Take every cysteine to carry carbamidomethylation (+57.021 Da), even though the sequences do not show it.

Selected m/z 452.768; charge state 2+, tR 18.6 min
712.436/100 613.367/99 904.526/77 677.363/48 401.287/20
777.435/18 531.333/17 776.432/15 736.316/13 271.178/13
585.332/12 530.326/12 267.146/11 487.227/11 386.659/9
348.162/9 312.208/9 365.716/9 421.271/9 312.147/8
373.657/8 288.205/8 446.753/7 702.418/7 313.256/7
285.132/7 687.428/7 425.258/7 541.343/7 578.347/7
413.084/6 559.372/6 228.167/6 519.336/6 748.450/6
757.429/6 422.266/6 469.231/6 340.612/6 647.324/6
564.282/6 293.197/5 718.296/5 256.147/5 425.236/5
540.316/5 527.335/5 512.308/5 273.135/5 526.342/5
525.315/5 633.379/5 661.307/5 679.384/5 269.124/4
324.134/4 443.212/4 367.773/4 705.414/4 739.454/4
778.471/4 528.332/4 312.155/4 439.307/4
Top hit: KVM[Oxidation]EILR (confident, 99%)
PTMs: oxidation on M3 | Elemental formula: C39H73N11O11S | Backbone bonds with an ion: 6 of 6 | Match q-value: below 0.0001 | Source protein: Phosphonates import ATP-binding protein PhnC (phnC, Q9AB70) | Protein's organism: Caulobacter vibrioides
Marked peaks: 228.17 = b2; 271.18 = y2-NH3; 288.21 = y2; 365.72 = b6²⁺; 401.29 = y3; 487.23 = b4-NH3; 530.33 = y4; 613.37 = y5-CH4SO; 677.36 = y5; 712.44 = y6-CH4SO; 776.43 = y6; 904.53 = p

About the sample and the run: Source organism: Caulobacter vibrioides NA1000. Sample details: strain: NA1000; material: whole cells. The digestion used trypsin. Recorded on timsTOF Pro.